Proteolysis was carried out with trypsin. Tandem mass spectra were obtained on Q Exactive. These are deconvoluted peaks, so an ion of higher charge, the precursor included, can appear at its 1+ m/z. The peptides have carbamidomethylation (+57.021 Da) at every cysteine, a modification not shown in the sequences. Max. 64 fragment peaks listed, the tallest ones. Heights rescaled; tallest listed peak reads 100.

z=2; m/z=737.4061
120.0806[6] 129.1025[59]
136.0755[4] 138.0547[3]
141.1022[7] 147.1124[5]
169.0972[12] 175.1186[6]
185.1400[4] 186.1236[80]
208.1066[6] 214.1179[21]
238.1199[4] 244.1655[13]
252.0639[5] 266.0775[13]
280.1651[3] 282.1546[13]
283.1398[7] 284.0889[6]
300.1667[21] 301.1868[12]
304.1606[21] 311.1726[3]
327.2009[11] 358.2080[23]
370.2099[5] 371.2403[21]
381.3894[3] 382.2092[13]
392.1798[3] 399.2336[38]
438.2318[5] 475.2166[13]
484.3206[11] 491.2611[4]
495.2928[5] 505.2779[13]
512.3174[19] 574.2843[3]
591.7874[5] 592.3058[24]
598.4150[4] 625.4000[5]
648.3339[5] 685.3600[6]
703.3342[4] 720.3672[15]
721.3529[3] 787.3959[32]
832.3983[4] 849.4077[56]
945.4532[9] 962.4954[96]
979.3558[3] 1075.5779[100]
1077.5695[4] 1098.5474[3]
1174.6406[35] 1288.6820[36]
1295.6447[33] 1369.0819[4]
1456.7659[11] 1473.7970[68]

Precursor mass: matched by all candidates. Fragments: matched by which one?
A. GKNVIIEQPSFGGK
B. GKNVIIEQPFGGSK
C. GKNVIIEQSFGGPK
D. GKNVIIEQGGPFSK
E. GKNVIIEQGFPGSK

C fits best. How many b and y ions match? 13 for A, 13 for B, 17 for C, 13 for D and 13 for E.

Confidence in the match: almost certain
Labelled peaks: imm. F 120.08, y1-18 129.10, y1 147.11, b2-17 169.10, b2 186.12, int(NV) 214.12, y2 244.17, b3-18 282.15, b3-17 283.14, b3 300.17, y3 301.19, int(NVI) 327.20, y4 358.21, a4 371.24, b4-17 382.21, b4 399.23, a5 484.32, b5-17 495.29, y5 505.28, b5 512.32, y6 592.31, b6 625.40, y7-17 703.33, y7 720.37, y8 849.41, y9 962.50, y10 1075.58, y11 1174.64, y12 1288.68, precursor 1473.80